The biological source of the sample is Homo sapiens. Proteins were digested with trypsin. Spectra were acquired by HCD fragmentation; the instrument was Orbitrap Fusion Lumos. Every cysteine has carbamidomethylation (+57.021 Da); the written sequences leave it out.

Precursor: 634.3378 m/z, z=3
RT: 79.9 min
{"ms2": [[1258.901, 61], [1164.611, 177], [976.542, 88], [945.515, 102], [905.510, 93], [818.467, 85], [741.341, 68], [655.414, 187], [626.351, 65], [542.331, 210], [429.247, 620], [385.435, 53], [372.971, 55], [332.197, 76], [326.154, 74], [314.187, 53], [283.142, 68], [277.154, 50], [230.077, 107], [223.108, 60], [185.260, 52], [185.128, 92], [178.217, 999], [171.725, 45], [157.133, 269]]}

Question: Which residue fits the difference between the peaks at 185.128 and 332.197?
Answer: The spacing comes out at 147.069. That corresponds to phenylalanine (F), residue mass 147.068.

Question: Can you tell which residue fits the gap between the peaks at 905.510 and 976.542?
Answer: Taking the difference yields 71.032, in agreement with alanine (A), residue mass 71.037.

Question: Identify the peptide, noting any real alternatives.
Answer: ALFYK(gg)GMASYLLPGQK
Probability correct: 99%
Next best: none

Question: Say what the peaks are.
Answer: 429.25 y4; 542.33 y5; 655.41 y6; 905.51 y8; 976.54 y9; 1164.61 y11; 185.13 b2; 332.20 b3; 314.19 b3-H2O; 157.13 a2; 277.15 int YL; 283.14 int PGQ

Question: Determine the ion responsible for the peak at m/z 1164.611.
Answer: The annotation at m/z 1164.611 is y11, which stands for the last 11 residues (GMASYLLPGQK), charge 1+.

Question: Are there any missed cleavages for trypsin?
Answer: No missed sites.